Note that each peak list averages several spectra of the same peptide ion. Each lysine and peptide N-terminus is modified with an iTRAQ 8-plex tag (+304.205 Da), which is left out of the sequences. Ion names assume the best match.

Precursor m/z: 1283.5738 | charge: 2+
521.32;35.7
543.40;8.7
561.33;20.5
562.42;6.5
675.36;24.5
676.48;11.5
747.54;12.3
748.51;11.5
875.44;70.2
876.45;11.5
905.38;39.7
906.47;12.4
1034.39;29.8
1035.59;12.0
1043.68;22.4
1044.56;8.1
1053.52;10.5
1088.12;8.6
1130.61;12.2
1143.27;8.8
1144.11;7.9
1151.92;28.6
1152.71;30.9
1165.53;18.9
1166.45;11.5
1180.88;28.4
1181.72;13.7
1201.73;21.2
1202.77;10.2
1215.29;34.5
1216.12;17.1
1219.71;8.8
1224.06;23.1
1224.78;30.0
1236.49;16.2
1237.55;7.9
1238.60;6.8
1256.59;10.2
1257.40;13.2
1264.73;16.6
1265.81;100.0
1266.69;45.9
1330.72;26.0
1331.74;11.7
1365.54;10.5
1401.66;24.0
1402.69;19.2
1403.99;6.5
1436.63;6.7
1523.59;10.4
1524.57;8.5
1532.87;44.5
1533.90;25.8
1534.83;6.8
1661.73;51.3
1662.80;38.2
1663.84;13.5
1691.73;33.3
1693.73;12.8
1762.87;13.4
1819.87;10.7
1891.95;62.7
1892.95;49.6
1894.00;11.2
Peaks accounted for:
* 561.33 = y6+
* 675.36 = y7+
* 905.38 = y9+
* 1034.39 = y10+
* 1165.53 = y11+
* 1236.49 = y12+
* 1365.54 = y13+
* 1436.63 = y14+
* 1523.59 = y15+
* 1691.73 = y17+
* 1819.87 = y18+
* 521.32 = b2+
* 747.54 = b4+
* 875.44 = b5+
* 1043.68 = b7+
* 1130.61 = b8+
* 1201.73 = b9+
* 1330.72 = b10+
* 1401.66 = b11+
* 1532.87 = b12+
* 1661.73 = b13+
* 1762.87 = b14+
* 1891.95 = b15+
* 562.42 = y6+ isotope
* 676.48 = y7+ isotope
* 876.45 = b5+ isotope
* 906.47 = y9+ isotope
* 1044.56 = b7+ isotope
* 1166.45 = y11+ isotope
* 1202.77 = b9+ isotope
* 1237.55 = y12+ isotope
* 1331.74 = b10+ isotope
* 1402.69 = b11+ isotope
* 1524.57 = y15+ isotope
* 1533.90 = b12+ isotope
* 1662.80 = b13+ isotope
* 1892.95 = b15+ isotope
Proposed sequence: SEPEQPASAEAMETENPAEGST (99%)
Mods: only the fixed ones; Intensity explained: 62%; Organism: Arabidopsis thaliana; Residues the ladder does not order: S1-E2, P3-E4, P6-A7, P17-T22

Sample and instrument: Material from Arabidopsis thaliana was analysed. Ion dissociation was performed by CID. Fragment m/z values are accurate only to about 0.5.